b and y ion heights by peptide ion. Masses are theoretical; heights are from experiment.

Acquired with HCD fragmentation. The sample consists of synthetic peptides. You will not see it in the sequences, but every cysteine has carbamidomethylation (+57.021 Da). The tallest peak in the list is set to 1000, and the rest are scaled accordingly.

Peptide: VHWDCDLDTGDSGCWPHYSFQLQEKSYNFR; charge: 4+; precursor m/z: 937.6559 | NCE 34
175.119 [99] (y1)
237.135 [1000] (b2)
322.187 [39] (y2)
407.153 [11] (b6^2)
407.714 [36] (y6^2)
423.214 [279] (b3)
436.230 [60] (y3)
472.235 [11] (y7^2)
521.208 [25] (b8^2)
536.265 [20] (y8^2)
538.241 [79] (b4)
571.732 [13] (b9^2)
592.807 [29] (y9^2)
599.294 [104] (y4)
616.301 [54] (y14^3)
648.651 [63] (y15^3)
656.836 [16] (y10^2)
686.326 [378] (y5)
698.271 [33] (b5)
730.370 [20] (y11^2)
773.886 [61] (y12^2)
812.039 [21] (y19^3)
813.298 [150] (b6)
814.421 [195] (y6)
855.418 [145] (y13^2)
869.389 [21] (y21^3)
923.947 [132] (y14^2)
926.383 [85] (b7)
943.463 [213] (y7)
972.474 [341] (y15^2)
1041.409 [100] (b8)
1065.513 [40] (y16^2)
1071.522 [177] (y8)
1142.457 [37] (b9)
1145.529 [31] (y17^2)
1174.039 [29] (y18^2)
1184.606 [97] (y9)
1217.555 [47] (y19^2)
1275.069 [19] (y20^2)
1303.579 [50] (y21^2)
1312.664 [53] (y10)
1354.103 [33] (y22^2)
1411.617 [26] (y23^2)
1458.559 [22] (b13)
1459.733 [41] (y11)
1468.159 [16] (y24^2)
1546.765 [96] (y12)
1618.590 [30] (b14)
1709.828 [36] (y13)
1943.940 [22] (y15)

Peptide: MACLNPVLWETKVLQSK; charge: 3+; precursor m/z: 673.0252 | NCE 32
147.113 [249] (y1)
203.085 [313] (b2)
234.145 [204] (y2)
362.203 [124] (y3)
363.116 [622] (b3)
402.253 [27] (y7^2)
475.287 [184] (y4)
476.200 [42] (b4)
559.814 [107] (y9^2)
574.356 [131] (y5)
590.242 [122] (b5)
616.356 [212] (y10^2)
665.890 [82] (y11^2)
687.295 [44] (b6)
702.451 [119] (y6)
714.417 [1000] (y12^2)
771.438 [458] (y13^2)
803.499 [272] (y7)
827.980 [211] (y14^2)
907.995 [224] (y15^2)
932.541 [299] (y8)
943.514 [168] (y16^2)
1118.620 [500] (y9)
1231.704 [327] (y10)
1330.773 [50] (y11)
1427.826 [255] (y12)
1541.869 [32] (y13)
1542.781 [28] (b13)

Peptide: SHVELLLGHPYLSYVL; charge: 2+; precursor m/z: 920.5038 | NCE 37
225.098 [1000] (b2)
231.170 [42] (y2)
324.167 [358] (b3)
453.209 [260] (b4)
493.775 [104] (b9^2)
542.301 [36] (b10^2)
566.293 [186] (b5)
623.833 [59] (b11^2)
679.377 [183] (b6)
680.375 [78] (b12^2)
792.461 [77] (b7)
849.483 [135] (b8)
986.542 [85] (b9)